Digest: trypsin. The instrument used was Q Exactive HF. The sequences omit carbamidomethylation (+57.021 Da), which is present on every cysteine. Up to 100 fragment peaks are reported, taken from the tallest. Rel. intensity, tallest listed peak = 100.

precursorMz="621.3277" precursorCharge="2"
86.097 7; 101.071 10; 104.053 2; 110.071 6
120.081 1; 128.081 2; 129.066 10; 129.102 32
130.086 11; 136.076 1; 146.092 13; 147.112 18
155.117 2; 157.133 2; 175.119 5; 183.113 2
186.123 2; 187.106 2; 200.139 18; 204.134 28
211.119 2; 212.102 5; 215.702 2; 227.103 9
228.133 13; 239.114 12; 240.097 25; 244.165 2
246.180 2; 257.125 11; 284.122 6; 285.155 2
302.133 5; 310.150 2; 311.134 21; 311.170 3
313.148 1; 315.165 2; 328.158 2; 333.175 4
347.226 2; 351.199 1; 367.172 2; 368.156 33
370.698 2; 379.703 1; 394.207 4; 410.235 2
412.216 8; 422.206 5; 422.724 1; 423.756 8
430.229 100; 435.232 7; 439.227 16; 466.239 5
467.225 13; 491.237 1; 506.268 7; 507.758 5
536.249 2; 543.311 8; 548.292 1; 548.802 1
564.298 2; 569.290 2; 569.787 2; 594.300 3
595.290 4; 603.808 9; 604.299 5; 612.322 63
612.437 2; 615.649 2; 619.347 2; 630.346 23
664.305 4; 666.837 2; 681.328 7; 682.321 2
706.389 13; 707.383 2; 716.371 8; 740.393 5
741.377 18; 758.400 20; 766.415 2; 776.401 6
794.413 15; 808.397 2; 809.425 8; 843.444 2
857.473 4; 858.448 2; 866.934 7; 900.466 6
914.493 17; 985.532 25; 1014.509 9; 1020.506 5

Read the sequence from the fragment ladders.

The precursor is at m/z 621.3277, its charge is 2+, and its neutral mass is 1240.641 Da.

Take water plus a proton (19.018) as the start and read the y series from the C-terminus:
y1 147.112: +128.094 = K
y2 204.134: +57.022 = G
y3 333.175: +129.041 = E
y4 430.229: +97.054 = P
y5 543.311: +113.082 = L/I
y6 630.346: +87.035 = S
y7 758.400: +128.054 = Q
y8 857.473: +99.073 = V
y9 914.493: +57.020 = G
y10 985.532: +71.039 = A
MH+ exceeds the last y ion by 256.12, corresponding to a gap consistent with Q + Q

The b series goes from the N-terminus, and its starting value is a proton (1.007):
b2 257.125: +256.118 = a gap consistent with Q + Q
b3 328.158: +71.033 = A

Together the steps give (256.118 Da)AGVQSLPEGK, with each open stretch written as its mass. L = Leu or Ile.

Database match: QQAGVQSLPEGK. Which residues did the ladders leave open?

256.118 = QQ (calculated 256.117)
The peptide's calculated mass is 1240.641 Da.

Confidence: 0.99
Peak labels:
  430.229 y4
  368.156 b4-NH3
  129.102 y1-H2O
  204.134 y2
  240.097 b2-NH3
  985.532 y10
  630.346 y6
  311.134 b3-NH3
  758.400 y7
  200.139 internal VQ-CO
  741.377 y7-NH3
  147.112 y1
  914.493 y9
  794.413 b8-H2O
  228.133 internal VQ
  467.225 b5-NH3
  239.114 b2-H2O
  130.086 y1-NH3
  257.125 b2
  129.066 internal AG
  101.071 a1
  227.103 internal PE
  412.216 y4-H2O
  543.311 y5
  86.097 imm(L/I)
  681.328 b7-H2O
  284.122 internal PEG
  740.393 y7-H2O
  1020.506 b10-H2O
  466.239 b5-H2O
  333.175 y3
  857.473 y8
  595.290 b6-NH3
  594.300 b6-H2O
  328.158 b3
  310.150 b3-H2O
  186.123 y2-H2O
  370.698 y7-H2O^2
  315.165 y3-H2O
  187.106 y2-NH3
  285.155 internal GVQ
  682.321 b7-NH3
  367.172 b4-H2O
  379.703 y7^2
  548.292 y11-H2O^2